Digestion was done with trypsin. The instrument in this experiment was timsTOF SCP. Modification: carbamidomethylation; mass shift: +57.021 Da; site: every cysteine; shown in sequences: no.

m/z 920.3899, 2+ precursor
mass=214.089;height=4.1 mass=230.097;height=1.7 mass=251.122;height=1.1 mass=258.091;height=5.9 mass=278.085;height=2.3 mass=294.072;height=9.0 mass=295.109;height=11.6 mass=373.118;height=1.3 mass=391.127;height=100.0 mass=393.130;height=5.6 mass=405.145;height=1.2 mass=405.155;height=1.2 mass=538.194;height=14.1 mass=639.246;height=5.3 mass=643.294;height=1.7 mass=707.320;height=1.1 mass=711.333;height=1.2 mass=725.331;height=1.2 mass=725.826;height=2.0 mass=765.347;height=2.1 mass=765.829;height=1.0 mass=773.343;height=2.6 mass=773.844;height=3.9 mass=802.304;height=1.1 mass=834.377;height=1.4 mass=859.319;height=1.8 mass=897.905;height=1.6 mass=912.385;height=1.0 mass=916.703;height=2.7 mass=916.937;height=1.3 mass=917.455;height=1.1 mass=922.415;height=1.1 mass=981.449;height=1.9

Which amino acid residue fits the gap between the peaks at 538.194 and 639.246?
The gap amounts to 101.052; the matching residue is threonine (T) at residue mass 101.048.

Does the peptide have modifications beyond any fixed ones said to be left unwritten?
Yes. Modification list: oxidation on M2.

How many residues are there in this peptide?
It contains 15 residues.

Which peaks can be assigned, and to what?
y2 = 294.072, y3 = 391.127, y4 = 538.194, y5 = 639.246, y6 = 802.304, y7 = 859.319, y13^2+ = 773.343, b2 = 295.109, b7 = 834.377, b8 = 981.449, b12^2+ = 725.331, b13^2+ = 773.844, y3-H2O = 373.118, b13-NH3^2+ = 765.347, internal PC-CO = 230.097, internal PC = 258.091, internal FPC = 405.155, b12^2+ isotope = 725.826

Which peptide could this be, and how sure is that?
FM(+15.99)PDKQAFGYTFPCD (firm, 99%)